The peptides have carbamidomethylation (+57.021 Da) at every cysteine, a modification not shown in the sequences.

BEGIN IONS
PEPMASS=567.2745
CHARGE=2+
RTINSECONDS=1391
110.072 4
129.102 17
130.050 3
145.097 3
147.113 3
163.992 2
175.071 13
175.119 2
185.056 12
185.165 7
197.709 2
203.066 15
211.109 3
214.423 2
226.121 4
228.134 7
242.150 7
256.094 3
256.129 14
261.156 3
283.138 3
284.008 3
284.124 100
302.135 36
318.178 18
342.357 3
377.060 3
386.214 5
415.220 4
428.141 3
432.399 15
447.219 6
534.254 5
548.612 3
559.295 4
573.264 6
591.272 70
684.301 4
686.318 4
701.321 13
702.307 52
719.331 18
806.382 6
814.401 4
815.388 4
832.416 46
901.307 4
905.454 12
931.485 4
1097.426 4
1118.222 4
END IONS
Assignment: DSVLQGSEGNK (very high)
Mods: none; Calculated mass: 1132.5360 Da; Precursor error: -1.4 ppm; Order not shown by the fragments: D1-S2
Fragment ions: y1 147.113 | y2 261.156 | y3 318.178 | y4 447.219 | y5 534.254 | y6 591.272 | y7 719.331 | y8 832.416 | y9 931.485 | b2 203.066 | b3 302.135 | b4 415.220 | y1-H2O 129.102 | y6-H2O 573.264 | y7-H2O 701.321 | y7-NH3 702.307 | y8-H2O 814.401 | y8-NH3 815.388 | b2-H2O 185.056 | b3-H2O 284.124 | a2 175.071 | int. LQ 242.150

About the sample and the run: Species of origin: Homo sapiens. Peptides were fragmented with HCD.